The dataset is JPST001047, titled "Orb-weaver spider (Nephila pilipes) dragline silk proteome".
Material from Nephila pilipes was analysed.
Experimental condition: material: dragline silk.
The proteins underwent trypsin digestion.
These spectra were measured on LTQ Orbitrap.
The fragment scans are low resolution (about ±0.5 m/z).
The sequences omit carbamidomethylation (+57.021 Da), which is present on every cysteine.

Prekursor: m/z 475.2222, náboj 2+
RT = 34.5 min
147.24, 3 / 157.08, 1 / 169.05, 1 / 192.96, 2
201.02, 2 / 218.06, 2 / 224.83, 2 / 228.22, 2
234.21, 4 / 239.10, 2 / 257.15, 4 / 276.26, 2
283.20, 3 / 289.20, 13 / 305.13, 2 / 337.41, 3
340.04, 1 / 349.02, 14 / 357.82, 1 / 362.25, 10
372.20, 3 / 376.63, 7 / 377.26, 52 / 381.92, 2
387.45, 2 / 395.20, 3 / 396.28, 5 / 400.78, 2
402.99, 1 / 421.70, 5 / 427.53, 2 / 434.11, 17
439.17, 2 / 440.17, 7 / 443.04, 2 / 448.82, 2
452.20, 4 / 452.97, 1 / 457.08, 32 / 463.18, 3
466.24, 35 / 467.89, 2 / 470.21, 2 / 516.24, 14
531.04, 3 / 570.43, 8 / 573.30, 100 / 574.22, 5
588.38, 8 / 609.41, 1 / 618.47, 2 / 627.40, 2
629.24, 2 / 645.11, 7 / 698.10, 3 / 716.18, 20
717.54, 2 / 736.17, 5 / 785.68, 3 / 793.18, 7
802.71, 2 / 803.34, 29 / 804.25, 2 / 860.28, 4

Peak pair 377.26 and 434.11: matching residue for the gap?
With a residue mass of 57.02, glycine (G) matches the gap of 56.85.

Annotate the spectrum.
147.24 = y2 | 234.21 = y3 | 305.13 = y4 | 349.02 = a4 | 362.25 = y5 | 377.26 = b4 | 434.11 = b5 | 466.24 = precursor-H2O²⁺ | 516.24 = y7 | 573.30 = y8 | 574.22 = y8+i | 588.38 = b7 | 627.40 = b8-H2O | 716.18 = b9 | 736.17 = y9 | 793.18 = y10 | 803.34 = b10 | 804.25 = b10+i | 860.28 = b11

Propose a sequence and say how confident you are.
- GVGYGPGGASGA (prob. 0.99)

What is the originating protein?
Major ampullate spidroin 3B variant 1 (MaSp3B1, A0A8X6QY90), residues 346 to 357.